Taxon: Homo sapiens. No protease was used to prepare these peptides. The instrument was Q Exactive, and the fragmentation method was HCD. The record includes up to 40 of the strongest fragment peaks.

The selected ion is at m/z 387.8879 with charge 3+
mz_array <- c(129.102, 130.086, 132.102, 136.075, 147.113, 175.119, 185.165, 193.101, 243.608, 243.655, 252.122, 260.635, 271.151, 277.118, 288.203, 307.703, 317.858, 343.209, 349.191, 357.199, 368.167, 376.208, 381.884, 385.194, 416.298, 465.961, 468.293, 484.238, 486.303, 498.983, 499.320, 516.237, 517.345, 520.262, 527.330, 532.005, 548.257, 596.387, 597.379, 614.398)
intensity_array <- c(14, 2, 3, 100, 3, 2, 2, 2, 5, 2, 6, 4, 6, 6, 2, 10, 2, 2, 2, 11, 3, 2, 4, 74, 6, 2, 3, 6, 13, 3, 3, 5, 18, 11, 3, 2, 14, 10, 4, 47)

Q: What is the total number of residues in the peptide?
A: Peptide length = 9 residues.

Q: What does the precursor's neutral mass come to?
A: (m/z − 1.00728) × 3 = 1160.642 Da.

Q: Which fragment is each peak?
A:
m/z 147.11: y1
m/z 416.30: y3
m/z 517.35: y4
m/z 614.40: y5
m/z 307.70: y5++
m/z 271.15: b2
m/z 385.19: b3
m/z 193.10: b3++
m/z 548.26: b4
m/z 129.10: y1-H2O
m/z 130.09: y1-NH3
m/z 596.39: y5-H2O
m/z 368.17: b3-NH3
m/z 357.20: a3
m/z 520.26: a4
m/z 381.88: precursor-H2O+++
m/z 468.29: int(PTIR)
m/z 136.08: Y immonium

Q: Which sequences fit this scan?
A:
1. RNNYPTIRK 0.99

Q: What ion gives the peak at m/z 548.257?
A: The m/z 548.257 peak is b4, meaning the first 4 residues (RNNY), charge 1+.

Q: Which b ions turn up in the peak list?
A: b2, b3 and b4.

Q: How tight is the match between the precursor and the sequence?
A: Calculated m/z: 387.8878; error: +0.4 ppm.